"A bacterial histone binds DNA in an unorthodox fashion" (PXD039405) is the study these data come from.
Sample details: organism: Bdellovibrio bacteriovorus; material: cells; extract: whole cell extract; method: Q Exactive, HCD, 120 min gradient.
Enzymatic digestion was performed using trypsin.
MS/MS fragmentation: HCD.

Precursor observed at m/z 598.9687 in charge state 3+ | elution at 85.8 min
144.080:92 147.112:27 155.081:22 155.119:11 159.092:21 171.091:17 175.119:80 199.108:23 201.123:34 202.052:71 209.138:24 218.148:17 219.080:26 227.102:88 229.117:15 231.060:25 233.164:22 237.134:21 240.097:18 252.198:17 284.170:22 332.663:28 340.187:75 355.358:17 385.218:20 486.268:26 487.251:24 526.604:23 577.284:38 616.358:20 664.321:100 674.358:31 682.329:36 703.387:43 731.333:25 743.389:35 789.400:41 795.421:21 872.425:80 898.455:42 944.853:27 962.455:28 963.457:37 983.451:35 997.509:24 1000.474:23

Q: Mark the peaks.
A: y1 at 147.112, immonium W at 159.092, a2 at 209.138, b2 at 237.134, y2 at 284.170, b6-H2O^2 at 332.663, y3 at 385.218, y4 at 486.268, b5-H2O at 577.284, b6-H2O at 664.321, b6 at 682.329, y6 at 743.389, b7 at 795.421, y7 at 872.425, y8-NH3 at 983.451, y8 at 1000.474

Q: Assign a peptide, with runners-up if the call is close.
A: HVAWTSIQEAWTTHK - high, 99%